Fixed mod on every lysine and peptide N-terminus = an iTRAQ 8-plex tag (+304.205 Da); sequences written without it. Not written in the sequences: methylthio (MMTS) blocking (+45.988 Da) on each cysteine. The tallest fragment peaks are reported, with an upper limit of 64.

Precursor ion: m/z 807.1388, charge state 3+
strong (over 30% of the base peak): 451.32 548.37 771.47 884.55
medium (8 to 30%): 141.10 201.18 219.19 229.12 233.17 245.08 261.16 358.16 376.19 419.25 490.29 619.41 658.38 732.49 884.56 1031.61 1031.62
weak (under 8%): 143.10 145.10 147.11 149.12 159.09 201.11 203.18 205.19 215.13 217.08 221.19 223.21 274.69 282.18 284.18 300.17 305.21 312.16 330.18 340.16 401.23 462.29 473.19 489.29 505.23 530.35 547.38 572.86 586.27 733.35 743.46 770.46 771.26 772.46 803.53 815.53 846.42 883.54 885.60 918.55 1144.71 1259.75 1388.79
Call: NAPAIIFIDELDAIAPK
Probability correct: 0.99
Modified residues: only the fixed ones
Intensity explained: 65%
Marked peaks: 451.32 = y1+; 548.37 = y2+; 274.69 = y2++; 619.41 = y3+; 732.49 = y4+; 803.53 = y5+; 918.55 = y6+; 419.25 = b1+; 490.29 = b2+; 658.38 = b4+; 771.47 = b5+; 884.55 = b6+; 1031.62 = b7+; 1144.71 = b8+; 1259.75 = b9+; 1388.79 = b10+; 462.29 = a2+; 229.12 = int(ID); 261.16 = int(IF); 282.18 = int(PAI); 358.16 = int(IDE); 376.19 = int(FID); 473.19 = int(DELD); 505.23 = int(FIDE)

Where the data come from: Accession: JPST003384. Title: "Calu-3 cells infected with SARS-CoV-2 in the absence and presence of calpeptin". Organism of origin: Homo sapiens. Experimental condition: strain: Calu-3; material: cells. Digestion enzyme: trypsin. The spectra were recorded on TripleTOF 5600.